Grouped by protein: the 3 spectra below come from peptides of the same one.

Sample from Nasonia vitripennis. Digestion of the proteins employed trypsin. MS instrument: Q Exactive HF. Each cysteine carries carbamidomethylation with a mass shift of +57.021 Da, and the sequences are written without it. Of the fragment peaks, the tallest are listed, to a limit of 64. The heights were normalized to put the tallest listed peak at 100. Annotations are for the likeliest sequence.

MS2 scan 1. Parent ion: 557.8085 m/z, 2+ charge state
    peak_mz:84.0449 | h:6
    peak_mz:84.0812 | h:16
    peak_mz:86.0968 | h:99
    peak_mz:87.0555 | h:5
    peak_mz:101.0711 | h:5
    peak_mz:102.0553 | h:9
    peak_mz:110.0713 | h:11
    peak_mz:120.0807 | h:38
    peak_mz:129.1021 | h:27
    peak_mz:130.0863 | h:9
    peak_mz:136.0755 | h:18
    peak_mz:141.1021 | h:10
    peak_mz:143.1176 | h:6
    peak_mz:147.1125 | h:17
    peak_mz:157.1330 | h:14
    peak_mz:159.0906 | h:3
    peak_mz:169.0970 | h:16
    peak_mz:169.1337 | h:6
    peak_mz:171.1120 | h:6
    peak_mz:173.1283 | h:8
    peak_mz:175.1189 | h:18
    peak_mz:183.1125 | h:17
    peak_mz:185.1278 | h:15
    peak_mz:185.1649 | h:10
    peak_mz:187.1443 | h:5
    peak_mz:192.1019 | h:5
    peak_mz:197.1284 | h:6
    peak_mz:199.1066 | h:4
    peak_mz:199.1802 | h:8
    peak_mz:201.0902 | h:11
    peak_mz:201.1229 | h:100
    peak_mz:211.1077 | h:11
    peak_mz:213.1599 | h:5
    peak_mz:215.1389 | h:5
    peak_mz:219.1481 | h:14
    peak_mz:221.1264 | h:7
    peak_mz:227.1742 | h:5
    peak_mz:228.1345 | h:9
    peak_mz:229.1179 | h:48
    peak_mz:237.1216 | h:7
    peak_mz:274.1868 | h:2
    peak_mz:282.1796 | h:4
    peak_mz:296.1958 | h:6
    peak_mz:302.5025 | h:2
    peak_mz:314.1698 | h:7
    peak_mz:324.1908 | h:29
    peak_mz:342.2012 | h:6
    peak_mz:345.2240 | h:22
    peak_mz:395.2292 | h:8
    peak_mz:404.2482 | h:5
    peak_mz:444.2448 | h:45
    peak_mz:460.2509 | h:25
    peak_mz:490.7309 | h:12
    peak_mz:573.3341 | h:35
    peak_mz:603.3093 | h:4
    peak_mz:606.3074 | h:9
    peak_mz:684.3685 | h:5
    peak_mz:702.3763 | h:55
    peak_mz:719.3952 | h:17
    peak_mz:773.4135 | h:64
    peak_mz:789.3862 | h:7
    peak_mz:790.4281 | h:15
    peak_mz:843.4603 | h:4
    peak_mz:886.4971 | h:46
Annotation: 84.04 (imm(E-H2O)), 86.10 (imm(L/I)), 102.06 (a1), 143.12 (internal AV-CO), 157.13 (internal LA-CO), 171.11 (internal AV), 175.12 (y1), 185.13 (internal LA), 185.16 (internal VL-CO), 201.12 (a2), 211.11 (b2-H2O), 213.16 (internal VL), 229.12 (b2), 274.19 (y2), 314.17 (internal LAE), 324.19 (b3-H2O), 342.20 (b3), 345.22 (y3), 395.23 (b4-H2O), 460.25 (y4), 573.33 (y5), 684.37 (y6-H2O), 702.38 (y6), 773.41 (y7), 886.50 (y8)
Proposed peptides:
1. EVLAEIDAVR | secure

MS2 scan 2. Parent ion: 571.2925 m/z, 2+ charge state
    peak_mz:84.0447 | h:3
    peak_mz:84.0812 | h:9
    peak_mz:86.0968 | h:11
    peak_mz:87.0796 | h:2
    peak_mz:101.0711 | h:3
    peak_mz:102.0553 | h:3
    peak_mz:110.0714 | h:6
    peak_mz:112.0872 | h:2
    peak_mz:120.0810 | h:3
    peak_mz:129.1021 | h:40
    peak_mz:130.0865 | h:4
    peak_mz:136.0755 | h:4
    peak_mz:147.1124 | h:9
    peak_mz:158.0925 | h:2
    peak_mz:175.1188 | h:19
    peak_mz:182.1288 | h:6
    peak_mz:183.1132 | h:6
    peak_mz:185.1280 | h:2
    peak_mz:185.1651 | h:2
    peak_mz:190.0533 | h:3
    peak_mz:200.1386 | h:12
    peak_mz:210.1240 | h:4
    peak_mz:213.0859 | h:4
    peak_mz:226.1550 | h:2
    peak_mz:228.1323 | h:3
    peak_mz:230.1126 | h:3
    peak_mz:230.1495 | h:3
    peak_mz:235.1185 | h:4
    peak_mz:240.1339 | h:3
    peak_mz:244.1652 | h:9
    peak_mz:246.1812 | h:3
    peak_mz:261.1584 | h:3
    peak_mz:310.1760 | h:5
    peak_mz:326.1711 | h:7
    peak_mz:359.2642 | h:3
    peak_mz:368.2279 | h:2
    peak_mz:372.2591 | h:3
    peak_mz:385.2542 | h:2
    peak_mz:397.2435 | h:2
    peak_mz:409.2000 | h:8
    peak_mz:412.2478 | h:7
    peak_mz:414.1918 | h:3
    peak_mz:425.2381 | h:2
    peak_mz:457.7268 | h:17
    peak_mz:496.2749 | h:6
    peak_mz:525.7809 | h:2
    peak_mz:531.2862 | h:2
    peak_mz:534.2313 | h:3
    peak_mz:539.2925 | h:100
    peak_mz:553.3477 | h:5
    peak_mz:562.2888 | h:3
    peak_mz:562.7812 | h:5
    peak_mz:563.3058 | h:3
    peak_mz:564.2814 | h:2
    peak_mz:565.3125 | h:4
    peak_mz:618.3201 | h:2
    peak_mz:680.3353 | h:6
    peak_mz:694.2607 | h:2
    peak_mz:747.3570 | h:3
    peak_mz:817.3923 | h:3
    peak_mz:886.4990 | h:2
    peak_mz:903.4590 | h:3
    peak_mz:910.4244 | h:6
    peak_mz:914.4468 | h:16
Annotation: 84.04 (imm(Q-NH3)), 86.10 (imm(L/I)), 101.07 (a1), 110.07 (imm(H)), 112.09 (imm(R-NH3)), 136.08 (imm(Y)), 158.09 (y1-NH3), 175.12 (y1), 200.14 (a2), 210.12 (b2-H2O), 228.13 (b2), 409.20 (y6(2+)), 457.73 (y7(2+)), 562.29 (precursor-H2O(2+)), 562.78 (precursor-NH3(2+)), 565.31 (y4), 680.34 (y5), 817.39 (y6), 914.45 (y7)
Proposed peptides:
1. QVPHDYNLR | secure

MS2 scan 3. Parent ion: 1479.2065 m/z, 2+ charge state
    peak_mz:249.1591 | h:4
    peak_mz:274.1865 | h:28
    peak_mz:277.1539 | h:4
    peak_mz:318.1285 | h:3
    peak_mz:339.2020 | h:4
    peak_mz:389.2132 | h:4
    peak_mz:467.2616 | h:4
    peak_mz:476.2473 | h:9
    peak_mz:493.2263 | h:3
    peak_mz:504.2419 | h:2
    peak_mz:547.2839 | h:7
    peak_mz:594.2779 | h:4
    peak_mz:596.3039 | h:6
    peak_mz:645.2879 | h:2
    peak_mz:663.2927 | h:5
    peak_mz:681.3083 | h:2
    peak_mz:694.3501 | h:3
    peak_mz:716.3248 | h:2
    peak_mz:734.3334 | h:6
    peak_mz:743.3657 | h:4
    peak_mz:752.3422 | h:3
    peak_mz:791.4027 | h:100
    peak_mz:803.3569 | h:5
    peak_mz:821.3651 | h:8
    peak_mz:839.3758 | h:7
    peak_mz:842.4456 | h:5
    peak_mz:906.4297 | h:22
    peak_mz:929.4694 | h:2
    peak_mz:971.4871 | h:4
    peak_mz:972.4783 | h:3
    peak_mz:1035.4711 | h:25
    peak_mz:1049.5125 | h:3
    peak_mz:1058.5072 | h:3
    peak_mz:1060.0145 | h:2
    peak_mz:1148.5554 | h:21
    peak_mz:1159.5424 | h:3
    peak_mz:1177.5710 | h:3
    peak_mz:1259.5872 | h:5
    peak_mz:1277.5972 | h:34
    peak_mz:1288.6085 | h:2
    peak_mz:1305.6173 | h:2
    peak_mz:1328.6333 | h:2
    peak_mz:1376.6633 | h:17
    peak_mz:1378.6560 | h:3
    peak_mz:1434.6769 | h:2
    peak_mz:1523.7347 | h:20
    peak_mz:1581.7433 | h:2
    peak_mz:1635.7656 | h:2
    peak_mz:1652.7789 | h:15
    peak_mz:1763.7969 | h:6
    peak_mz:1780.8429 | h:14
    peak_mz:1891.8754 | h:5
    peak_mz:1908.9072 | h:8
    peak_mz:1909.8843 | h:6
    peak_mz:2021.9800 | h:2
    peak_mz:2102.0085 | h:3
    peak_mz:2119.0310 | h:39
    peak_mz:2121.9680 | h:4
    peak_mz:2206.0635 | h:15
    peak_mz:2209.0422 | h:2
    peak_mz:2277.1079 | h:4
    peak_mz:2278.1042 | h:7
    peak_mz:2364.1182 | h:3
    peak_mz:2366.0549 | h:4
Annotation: 249.16 (a2), 274.19 (y2), 277.15 (b2), 318.13 (internal TDT), 339.20 (internal PLQ), 389.21 (y3), 467.26 (internal PLQQ), 476.25 (y4), 493.23 (b4), 504.24 (internal QEFV), 547.28 (y5), 594.28 (b5), 596.30 (internal PLQQE), 663.29 (b6-H2O), 681.31 (b6), 694.35 (y6), 734.33 (b7-H2O), 743.37 (internal PLQQEF), 752.34 (b7), 791.40 (y7), 821.37 (b8-H2O), 839.38 (b8), 906.43 (y8), 1035.47 (y9), 1049.51 (b10), 1060.01 (y18(2+)), 1148.56 (y10), 1177.57 (b11), 1259.59 (y11-H2O), 1277.60 (y11), 1288.61 (b12-NH3), 1305.62 (b12), 1376.66 (y12), 1434.68 (b13), 1523.73 (y13), 1581.74 (b14), 1652.78 (y14), 1763.80 (y15-NH3), 1780.84 (y15), 1891.88 (y16-NH3), 1908.91 (y16), 2021.98 (y17), 2102.01 (y18-NH3), 2119.03 (y18), 2206.06 (y19), 2277.11 (y20), 2278.10 (y20 13C), 2364.12 (y21)
Proposed peptides:
1. YLTDTSASPLQQEFVEIEDPFASDVR | secure

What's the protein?
Presequence protease, mitochondrial (100120144, A0A7M7G4T9).

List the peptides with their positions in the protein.
YLTDTSASPLQQEFVEIEDPFASDVR (311-336), EVLAEIDAVR (737-746), QVPHDYNLR (946-954).

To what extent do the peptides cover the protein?
That is 45 of 1023 residues, so 4%.